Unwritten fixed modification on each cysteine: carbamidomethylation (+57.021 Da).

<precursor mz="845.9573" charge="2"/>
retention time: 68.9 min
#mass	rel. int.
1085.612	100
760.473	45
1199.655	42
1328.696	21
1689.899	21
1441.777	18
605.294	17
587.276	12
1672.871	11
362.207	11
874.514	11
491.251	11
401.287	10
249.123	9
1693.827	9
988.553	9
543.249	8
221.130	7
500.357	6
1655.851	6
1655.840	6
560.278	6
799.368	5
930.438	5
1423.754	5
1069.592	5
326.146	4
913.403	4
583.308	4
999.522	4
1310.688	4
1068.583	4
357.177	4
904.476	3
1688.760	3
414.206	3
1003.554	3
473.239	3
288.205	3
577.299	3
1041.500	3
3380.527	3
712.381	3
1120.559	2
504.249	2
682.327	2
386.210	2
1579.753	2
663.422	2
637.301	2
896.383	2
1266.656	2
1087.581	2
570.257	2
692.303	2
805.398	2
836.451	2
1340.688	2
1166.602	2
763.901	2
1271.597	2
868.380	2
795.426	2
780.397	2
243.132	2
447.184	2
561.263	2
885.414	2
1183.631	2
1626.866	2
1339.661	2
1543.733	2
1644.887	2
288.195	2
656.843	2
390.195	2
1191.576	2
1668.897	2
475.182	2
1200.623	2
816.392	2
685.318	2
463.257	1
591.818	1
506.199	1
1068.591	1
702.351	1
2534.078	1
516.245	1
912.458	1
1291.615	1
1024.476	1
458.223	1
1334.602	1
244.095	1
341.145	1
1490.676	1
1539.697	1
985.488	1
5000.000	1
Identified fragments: 760.473 = y6 | 605.294 = b5 | 587.276 = b5-H2O | 362.207 = b3 | 874.514 = y7 | 491.251 = b4 | 401.287 = y3 | 249.123 = b2 | 221.130 = a2 | 500.357 = y4 | 799.368 = b7-H2O | 1069.592 = y9-H2O M+1 | 913.403 = b8-H2O | 1068.583 = y9-H2O | 357.177 = int. IEN | 473.239 = b4-H2O | 288.205 = y2 | 577.299 = a5 | 504.249 = int. FIEN | 663.422 = y5 | 795.426 = y13^2 | 1183.631 = y10-NH3 | 656.843 = y11-NH3^2 | 1200.623 = y10 | 685.318 = b6-NH3 | 463.257 = a4 | 591.818 = y10-H2O^2 | 702.351 = b6 | 341.145 = int. ENP
Plausible peptides:
#1 TFIENPDNPYVLLR (confidence 90%)
Modifications: none
Formula: C78H119N19O23
Calculated monoisotopic mass: 1689.8726 Da
Share of listed intensity explained: 33%
Bonds covered: 12 of 13
Neutral mass: 1689.900 Da
Order taken from the database: L13-R14

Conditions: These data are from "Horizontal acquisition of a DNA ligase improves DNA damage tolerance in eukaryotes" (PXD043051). Organism of origin: Adineta vaga. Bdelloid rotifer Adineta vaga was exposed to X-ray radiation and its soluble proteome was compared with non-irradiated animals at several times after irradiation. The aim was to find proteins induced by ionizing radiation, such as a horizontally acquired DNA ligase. Conditions of this sample: material: whole animal soluble protein extract. The peptides come from proteins digested with trypsin. MS/MS acquired on timsTOF Pro.